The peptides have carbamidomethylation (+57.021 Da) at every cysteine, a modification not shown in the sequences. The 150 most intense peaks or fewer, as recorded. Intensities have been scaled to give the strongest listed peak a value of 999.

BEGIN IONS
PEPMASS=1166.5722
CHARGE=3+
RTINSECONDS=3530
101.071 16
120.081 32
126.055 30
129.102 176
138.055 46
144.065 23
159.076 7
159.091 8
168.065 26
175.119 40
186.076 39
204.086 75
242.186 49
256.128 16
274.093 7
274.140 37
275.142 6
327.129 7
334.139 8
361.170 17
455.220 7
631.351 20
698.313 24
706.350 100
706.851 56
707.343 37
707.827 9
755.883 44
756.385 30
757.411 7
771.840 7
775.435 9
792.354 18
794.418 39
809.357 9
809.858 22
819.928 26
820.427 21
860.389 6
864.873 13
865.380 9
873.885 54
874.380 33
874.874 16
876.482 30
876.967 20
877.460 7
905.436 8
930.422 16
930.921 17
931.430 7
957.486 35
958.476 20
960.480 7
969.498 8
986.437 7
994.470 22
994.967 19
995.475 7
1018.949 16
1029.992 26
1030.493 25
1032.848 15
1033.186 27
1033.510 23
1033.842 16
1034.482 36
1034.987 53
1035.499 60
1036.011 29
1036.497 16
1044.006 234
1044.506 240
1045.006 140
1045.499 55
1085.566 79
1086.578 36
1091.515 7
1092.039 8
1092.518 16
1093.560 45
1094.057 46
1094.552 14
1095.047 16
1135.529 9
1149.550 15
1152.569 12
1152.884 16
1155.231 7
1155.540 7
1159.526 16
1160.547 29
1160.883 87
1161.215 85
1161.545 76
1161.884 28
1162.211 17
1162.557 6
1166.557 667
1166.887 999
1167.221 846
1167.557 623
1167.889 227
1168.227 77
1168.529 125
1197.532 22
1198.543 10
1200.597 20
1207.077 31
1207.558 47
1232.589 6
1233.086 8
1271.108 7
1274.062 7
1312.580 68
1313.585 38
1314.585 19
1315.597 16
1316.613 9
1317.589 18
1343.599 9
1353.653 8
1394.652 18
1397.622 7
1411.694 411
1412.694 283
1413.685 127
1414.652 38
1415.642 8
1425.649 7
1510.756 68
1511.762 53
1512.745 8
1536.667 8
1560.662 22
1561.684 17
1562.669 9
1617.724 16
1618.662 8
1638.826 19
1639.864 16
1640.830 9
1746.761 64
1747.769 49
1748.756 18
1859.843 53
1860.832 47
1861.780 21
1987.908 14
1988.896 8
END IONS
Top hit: ASQN(+0.98)SFRIEYDTFGELKVPNDKYYGAQTVR
Probability correct: 55%
Lower-ranked matches: ASQ(+0.98)NSFRIEYDTFGELKVPNDKYYGAQTVR, probability 40%
Protein: Fumarate hydratase, mitochondrial (FH, P07954) | Taxon: Homo sapiens | Measured neutral mass: 3496.695 Da
Matched peaks for the first candidate: 175.119 (y1), 631.351 (y6), 794.418 (y7), 957.486 (y8), 1085.566 (y9), 1200.597 (y10), 1411.694 (y12), 706.350 (y12++), 1510.756 (y13), 755.883 (y13++), 1638.826 (y14), 819.928 (y14++), 876.482 (y15++), 969.498 (y17++), 1093.560 (y19++), 1232.589 (y21++), 1353.653 (y23++), 159.076 (b2), 792.354 (b7), 905.436 (b8), 1034.482 (b9), 1197.532 (b10), 1312.580 (b11), 1560.662 (b13), 1617.724 (b14), 809.357 (b14++), 1746.761 (b15), 873.885 (b15++), 1859.843 (b16), 930.422 (b16++), 1987.908 (b17), 994.470 (b17++), 1044.006 (b18++), 1092.518 (b19++), 1149.550 (b20++), 1207.077 (b21++), 1271.108 (b22++), 1394.652 (y12-NH3), 960.480 (y17-H2O++), 698.313 (b12-H2O++), 771.840 (b13-H2O++), 864.873 (b15-H2O++), 1034.987 (b18-H2O++), 1425.649 (b24-NH3++), 1160.547 (precursor-H2O+++), 1160.883 (precursor-NH3+++), 242.186 (LK internal), 327.129 (PND internal), 334.139 (FGE internal), 455.220 (PNDK internal), 101.071 (Q immonium), 120.081 (F immonium), 706.851 (y12++ M+1), 756.385 (y13++ M+1), 820.427 (y14++ M+1), 865.380 (b15-H2O++ M+1), 874.380 (b15++ M+1), 930.921 (b16++ M+1), 931.430 (b16++ M+2), 994.967 (b17++ M+1), 995.475 (b17++ M+2), 1044.506 (b18++ M+1), 1045.006 (b18++ M+2), 1045.499 (b18++ M+3), 1086.578 (y9 M+1), 1094.057 (y19++ M+1), 1094.552 (y19++ M+2), 1095.047 (y19++ M+3), 1161.215 (precursor-NH3+++ M+1), 1161.545 (precursor-NH3+++ M+2), 1161.884 (precursor-NH3+++ M+3), 1198.543 (b10 M+1), 1233.086 (y21++ M+1), 1313.585 (b11 M+1), 1314.585 (b11 M+2), 1315.597 (b11 M+3), 1412.694 (y12 M+1), 1511.762 (y13 M+1), 1747.769 (b15 M+1), 1860.832 (b16 M+1), 1988.896 (b17 M+1)

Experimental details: Origin (species): Homo sapiens. The sample: material: ejaculated spermatozoa. MS2 fragmentation method: HCD.